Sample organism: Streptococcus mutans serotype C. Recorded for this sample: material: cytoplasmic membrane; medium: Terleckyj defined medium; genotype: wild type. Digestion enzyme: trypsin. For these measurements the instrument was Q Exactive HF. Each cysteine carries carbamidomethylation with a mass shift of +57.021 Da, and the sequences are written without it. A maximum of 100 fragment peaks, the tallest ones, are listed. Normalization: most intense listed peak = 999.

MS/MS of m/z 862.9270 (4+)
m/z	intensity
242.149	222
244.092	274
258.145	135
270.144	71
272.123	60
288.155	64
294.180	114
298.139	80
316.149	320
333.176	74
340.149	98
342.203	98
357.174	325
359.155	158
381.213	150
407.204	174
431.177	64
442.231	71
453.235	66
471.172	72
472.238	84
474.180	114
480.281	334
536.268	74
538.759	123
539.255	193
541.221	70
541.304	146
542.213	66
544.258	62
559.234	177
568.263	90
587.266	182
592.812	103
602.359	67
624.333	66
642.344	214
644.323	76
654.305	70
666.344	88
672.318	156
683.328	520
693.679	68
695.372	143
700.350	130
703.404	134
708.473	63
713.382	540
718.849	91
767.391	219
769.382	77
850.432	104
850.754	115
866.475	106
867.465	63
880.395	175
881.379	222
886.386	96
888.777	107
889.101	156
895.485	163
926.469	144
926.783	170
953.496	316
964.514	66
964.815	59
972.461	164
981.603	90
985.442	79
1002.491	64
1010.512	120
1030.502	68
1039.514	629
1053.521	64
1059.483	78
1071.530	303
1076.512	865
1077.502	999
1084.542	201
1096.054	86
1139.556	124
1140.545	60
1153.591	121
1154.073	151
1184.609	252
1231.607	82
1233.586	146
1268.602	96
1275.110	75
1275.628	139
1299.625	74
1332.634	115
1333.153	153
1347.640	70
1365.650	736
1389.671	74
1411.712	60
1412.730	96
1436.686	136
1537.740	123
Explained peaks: internal-TAP at 270.144, internal-GVD at 272.123, a3 at 288.155, y2 at 294.180, b3-H2O at 298.139, b3 at 316.149, internal-DLL at 342.203, internal-DIQ at 357.174, internal-DSGV at 359.155, y3 at 381.213, internal-PKTD at 442.231, internal-PEED at 471.172, y4 at 480.281, b5-H2O at 541.221, b5-NH3 at 542.213, b5 at 559.234, internal-PKTDVT at 642.344, a6 at 644.323, b6-H2O at 654.305, y6 at 666.344, b6 at 672.318, y12^2 at 683.328, y13^2 at 718.849, y7 at 767.391, y24^3 at 850.432, y8 at 895.485, y26^3 at 926.469, y28^3 at 1002.491, y9 at 1010.512, y19-H2O^2 at 1030.502, y19^2 at 1039.514, y20^2 at 1096.054, y10 at 1139.556, y23^2 at 1231.607, y11 at 1268.602, y25^2 at 1332.634, y12-H2O at 1347.640, y12 at 1365.650, y13 at 1436.686, y14 at 1537.740
Top hit: SDIQDLLDSGVDIPKTDVTAPEEDKTADVSFK
Confidence in the match: 99%
Modified residues: none | Mass error: +0.2 ppm | Cleavages seen: 21 of 31 | Protein's organism: Streptococcus mutans
Probably co-isolated: SGLVESGDNIVIVAGVPVGSGGTNTMR [z=3] - b3 at 258.145, y3 at 407.204, y9 at 880.395, b10 at 972.461, b11 at 1071.530, y11 at 1076.512, b12 at 1184.609